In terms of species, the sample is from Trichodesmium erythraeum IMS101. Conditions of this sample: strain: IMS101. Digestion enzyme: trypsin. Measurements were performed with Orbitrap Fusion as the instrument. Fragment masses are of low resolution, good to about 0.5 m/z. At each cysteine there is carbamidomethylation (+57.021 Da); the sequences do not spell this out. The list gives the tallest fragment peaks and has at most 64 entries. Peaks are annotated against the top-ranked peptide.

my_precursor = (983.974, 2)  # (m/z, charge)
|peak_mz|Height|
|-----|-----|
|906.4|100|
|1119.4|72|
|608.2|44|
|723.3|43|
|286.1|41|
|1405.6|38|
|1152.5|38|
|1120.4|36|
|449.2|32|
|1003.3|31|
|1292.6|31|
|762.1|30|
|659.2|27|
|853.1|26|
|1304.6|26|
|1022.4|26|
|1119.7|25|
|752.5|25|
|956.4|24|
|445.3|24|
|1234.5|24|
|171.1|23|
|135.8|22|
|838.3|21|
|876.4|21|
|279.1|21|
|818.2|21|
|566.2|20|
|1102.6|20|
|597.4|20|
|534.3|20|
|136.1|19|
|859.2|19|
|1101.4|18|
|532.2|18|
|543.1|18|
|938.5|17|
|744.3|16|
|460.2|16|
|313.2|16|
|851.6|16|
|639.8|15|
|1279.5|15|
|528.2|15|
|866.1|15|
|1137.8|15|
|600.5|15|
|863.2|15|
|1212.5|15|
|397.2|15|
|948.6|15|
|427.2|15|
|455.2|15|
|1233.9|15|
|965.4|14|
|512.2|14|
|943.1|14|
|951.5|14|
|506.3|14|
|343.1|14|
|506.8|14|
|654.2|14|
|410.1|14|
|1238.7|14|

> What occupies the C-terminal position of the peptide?
K, lysine.

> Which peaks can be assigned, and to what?
279.1 is b2, 427.2 is y4-H2O, 445.3 is y4, 449.2 is b4, 534.3 is a5, 608.2 is y5, 723.3 is y6, 838.3 is y7, 951.5 is y8, 1022.4 is y9, 1101.4 is y10-H2O, 1119.4 is y10, 1304.6 is y12, 1405.6 is y13

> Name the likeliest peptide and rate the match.
YDLGLTANPAIDDYSNPK (confident)

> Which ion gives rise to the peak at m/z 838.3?
The peak at m/z 838.3 is the ion y7, which here means the last 7 residues (DDYSNPK), charge 1+.

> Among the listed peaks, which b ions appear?
b2 and b4.

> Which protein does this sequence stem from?
Peptidase-like (Tery_2814, Q110T4), residues 591 to 608.

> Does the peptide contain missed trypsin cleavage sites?
None were missed.